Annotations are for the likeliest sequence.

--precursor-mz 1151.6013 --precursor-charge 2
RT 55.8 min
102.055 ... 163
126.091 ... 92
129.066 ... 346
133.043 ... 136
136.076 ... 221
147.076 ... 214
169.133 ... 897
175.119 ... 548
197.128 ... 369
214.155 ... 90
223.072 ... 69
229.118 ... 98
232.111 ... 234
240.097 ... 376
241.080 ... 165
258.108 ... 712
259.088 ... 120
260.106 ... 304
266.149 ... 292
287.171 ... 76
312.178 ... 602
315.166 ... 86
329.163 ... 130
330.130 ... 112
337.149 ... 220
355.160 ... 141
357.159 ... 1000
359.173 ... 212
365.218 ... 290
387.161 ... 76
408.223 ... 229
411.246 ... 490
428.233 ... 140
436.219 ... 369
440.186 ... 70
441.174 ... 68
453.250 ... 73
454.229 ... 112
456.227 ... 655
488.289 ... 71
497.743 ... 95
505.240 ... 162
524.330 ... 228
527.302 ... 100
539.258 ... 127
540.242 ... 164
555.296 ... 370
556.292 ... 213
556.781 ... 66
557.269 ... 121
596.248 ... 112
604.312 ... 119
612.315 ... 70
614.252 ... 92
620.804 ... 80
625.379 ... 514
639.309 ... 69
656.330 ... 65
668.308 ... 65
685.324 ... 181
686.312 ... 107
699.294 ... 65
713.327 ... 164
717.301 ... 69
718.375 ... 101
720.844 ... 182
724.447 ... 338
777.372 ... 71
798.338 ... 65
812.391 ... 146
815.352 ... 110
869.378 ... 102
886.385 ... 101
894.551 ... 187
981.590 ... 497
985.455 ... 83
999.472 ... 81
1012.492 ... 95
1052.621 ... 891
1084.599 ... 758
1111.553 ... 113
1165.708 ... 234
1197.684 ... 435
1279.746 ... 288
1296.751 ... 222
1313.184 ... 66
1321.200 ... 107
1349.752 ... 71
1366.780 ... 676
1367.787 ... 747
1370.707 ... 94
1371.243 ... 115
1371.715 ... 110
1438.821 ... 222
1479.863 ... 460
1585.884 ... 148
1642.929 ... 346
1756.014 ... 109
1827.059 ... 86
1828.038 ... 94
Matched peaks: 175.12 = y_1 +R, 718.38 = y_6, 1084.60 = y_9 +PK[Acetyl]V, 1197.68 = y_10 +L, 1296.75 = y_11 +V, 1367.79 = y_12 +A, 1438.82 = y_13 +A, 1585.88 = y_14 +F, 315.17 = b_4, 717.30 = b_8, 699.29 = b_8-H2O, 287.17 = a_4, 102.06 = Imm-E, 126.09 = Imm-K(ac)-NH3
Rank 1: GSGIEDSAFAAVLPK[Acetyl]VTEALER
Est. probability: 90%
Error: +1.2 ppm
Intensity explained: 16%
Cleavages seen: 9 of 21
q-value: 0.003
Precursor neutral mass: 2301.188 Da

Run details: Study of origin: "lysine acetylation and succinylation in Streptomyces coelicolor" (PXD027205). Species of origin: Streptomyces coelicolor. Experimental condition: strain: M145; material: mycelium cells; medium: TSB with 50 mM glucose; time: log phase, 2 days. Enzyme used for proteolysis: trypsin. The spectra come from Q Exactive HF-X, and fragmentation was by HCD.